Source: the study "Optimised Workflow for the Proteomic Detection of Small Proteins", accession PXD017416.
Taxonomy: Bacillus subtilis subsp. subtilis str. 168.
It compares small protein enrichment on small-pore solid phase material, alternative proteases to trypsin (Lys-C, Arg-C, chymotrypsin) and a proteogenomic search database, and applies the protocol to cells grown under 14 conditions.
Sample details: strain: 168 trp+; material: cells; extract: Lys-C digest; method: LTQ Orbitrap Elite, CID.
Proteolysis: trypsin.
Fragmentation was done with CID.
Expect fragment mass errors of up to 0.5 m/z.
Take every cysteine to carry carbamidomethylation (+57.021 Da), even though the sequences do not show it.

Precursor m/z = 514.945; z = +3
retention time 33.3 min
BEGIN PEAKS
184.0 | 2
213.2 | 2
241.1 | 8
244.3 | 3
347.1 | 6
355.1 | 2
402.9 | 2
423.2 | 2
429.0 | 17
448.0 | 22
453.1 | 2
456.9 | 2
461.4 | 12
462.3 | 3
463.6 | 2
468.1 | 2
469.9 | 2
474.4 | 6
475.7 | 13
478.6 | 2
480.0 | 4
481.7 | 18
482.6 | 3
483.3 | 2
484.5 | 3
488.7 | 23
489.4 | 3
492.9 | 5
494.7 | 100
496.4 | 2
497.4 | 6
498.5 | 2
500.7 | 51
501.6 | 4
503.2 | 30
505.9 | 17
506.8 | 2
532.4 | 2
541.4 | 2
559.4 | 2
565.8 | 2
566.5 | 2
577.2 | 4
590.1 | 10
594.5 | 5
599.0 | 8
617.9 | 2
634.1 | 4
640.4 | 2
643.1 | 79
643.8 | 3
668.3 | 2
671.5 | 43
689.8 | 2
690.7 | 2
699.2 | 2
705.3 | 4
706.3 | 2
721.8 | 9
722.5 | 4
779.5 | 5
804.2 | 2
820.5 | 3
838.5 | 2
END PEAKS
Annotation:
mz,ion
347.1,y3 +VTK
577.2,y5 +DD
705.3,y6 +K
565.8,y10++
594.5,y11++ +G
643.1,y12++ +P
429.0,y12+++
671.5,y13++ +G
448.0,y13+++
721.8,y14++ +T
481.7,y14+++
599.0,b12++
559.4,y5-H2O
241.1,b3-H2O
590.1,b12-H2O++
475.7,y14-H2O+++ or b10-NH3++
706.3,y6 iso1
Sequence: [+43.0058]-GTGPGGRIVKDDVTK (highly likely, 85%)
Modifications: carbamylation on the N-terminus
Formula: C64H111N21O23
Explained intensity: 43%
Backbone bonds with an ion: 8 of 14
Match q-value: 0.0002
Taxon: Bacillus subtilis
Order not fixed by the main ion series: G6-V9, V13-K15